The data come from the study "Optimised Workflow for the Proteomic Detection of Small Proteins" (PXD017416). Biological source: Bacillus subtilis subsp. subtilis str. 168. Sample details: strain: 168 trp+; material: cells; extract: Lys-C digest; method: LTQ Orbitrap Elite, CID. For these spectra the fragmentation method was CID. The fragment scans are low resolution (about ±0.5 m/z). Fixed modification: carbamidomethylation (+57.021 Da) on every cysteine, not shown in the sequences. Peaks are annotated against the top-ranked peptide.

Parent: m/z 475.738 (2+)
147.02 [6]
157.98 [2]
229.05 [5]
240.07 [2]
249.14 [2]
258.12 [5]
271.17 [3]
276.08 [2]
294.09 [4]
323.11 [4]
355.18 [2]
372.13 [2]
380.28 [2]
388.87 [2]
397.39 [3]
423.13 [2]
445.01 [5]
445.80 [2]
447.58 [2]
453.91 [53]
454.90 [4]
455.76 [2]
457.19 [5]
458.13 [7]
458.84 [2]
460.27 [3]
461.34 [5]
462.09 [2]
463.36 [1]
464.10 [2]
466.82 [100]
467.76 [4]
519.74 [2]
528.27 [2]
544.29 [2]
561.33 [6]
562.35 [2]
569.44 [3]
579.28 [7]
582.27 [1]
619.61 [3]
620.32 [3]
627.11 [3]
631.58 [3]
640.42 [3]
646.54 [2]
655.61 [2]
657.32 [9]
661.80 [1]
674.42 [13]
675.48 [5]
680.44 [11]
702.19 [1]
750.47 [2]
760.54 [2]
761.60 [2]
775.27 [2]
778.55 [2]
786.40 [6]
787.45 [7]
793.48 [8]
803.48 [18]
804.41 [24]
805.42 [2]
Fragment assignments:
147.02  y1
271.17  b2
276.08  y2-H2O
294.09  y2
397.39  y6^2
466.82  precursor-H2O^2
528.27  b4
561.33  y4-H2O
579.28  y4
640.42  b5-NH3
657.32  b5
680.44  y5
786.40  b6-H2O
787.45  b6-NH3
793.48  y6
804.41  b6
805.42  b6 iso1
Sequences that fit:
1. (+43.01)-NLTREFQ [strong, 90%]
Chemical formula: C40H63N13O14; Theoretical neutral mass: 949.4617 Da; Bond coverage: 6 of 6; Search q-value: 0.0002; From protein: Probable 2-ketogluconate reductase (yvcT, O32264); Location: 319-325; Organism: Bacillus subtilis; Measured neutral mass: 949.461 Da